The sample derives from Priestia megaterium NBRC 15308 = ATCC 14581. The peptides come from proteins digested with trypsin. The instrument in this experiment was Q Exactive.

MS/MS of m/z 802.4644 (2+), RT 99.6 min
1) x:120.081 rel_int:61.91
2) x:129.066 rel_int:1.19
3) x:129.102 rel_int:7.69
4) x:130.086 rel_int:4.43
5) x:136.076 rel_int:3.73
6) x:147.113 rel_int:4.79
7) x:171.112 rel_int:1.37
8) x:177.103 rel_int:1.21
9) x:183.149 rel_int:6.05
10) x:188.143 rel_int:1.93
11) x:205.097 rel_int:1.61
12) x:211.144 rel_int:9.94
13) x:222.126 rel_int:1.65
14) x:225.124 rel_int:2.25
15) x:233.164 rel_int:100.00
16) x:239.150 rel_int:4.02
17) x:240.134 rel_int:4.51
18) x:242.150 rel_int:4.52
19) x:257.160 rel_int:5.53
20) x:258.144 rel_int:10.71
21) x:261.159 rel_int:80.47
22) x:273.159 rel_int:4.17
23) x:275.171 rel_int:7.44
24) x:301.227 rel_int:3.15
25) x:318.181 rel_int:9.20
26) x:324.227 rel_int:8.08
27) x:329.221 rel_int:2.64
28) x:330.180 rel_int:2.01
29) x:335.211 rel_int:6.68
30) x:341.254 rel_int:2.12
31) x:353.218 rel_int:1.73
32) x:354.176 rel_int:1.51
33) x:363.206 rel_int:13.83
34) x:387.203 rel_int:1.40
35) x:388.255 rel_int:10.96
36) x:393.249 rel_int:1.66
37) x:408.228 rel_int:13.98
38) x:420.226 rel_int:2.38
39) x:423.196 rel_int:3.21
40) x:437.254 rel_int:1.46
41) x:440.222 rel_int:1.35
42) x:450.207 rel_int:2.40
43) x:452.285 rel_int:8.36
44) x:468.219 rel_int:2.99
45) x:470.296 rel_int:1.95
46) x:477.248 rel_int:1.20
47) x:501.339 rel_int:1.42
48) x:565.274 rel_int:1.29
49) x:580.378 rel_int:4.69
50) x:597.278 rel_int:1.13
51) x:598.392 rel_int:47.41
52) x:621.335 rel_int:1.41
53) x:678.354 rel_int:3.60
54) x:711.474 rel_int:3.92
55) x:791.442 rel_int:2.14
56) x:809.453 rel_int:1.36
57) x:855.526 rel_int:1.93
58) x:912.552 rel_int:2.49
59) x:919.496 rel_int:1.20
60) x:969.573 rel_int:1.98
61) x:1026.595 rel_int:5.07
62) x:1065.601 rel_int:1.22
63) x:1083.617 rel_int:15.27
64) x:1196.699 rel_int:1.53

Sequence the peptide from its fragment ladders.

A precursor at m/z 802.4644 with charge 2+ means a neutral mass of 1602.914 Da.

y-ion ladder, read starting at the C-terminus, from H2O plus a proton (19.018):
y1 147.113: +128.095 = K
y2 275.171: +128.058 = Q
y3 388.255: +113.084 = L/I
y4 501.339: +113.084 = L/I
y5 598.392: +97.053 = P
y6 711.474: +113.082 = L/I
y8 855.526: +144.052 = a gap, perhaps G + S
y9 912.552: +57.026 = G
y10 969.573: +57.021 = G
y11 1026.595: +57.022 = G
y12 1083.617: +57.022 = G
y13 1196.699: +113.082 = L/I
From the final y ion to the full peptide (MH+): 407.22 = unidentified residues

Beginning at a proton (1.007), read the b ions from the N-terminus:
b2 261.159: +260.152 = a gap, perhaps F + L/I
b3 408.228: +147.069 = F

Partial sequence: [260.152 Da]FLGGGG[144.052 Da]LPLLQK. Read L as L or I.

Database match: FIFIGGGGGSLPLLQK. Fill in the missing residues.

260.152: FI, 260.152 by calculation
144.052: GS, 144.053 by calculation
Calculated mass 1602.913 Da; observed 1602.914 Da.

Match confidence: 99%
Fragment assignments:
* 120.08 = F immonium
* 129.10 = y1-H2O
* 130.09 = y1-NH3
* 147.11 = y1
* 171.11 = int(IG)
* 183.15 = int(LP-CO)
* 211.14 = int(LP)
* 233.16 = a2
* 242.15 = int(LQ)
* 257.16 = y2-H2O
* 258.14 = y2-NH3
* 261.16 = b2
* 275.17 = y2
* 318.18 = int(FIG)
* 324.23 = int(LPL)
* 388.26 = y3
* 408.23 = b3
* 452.29 = int(PLLQ)
* 501.34 = y4
* 598.39 = y5
* 711.47 = y6
* 855.53 = y8
* 912.55 = y9
* 969.57 = y10
* 1026.60 = y11
* 1065.60 = y12-H2O
* 1083.62 = y12
* 1196.70 = y13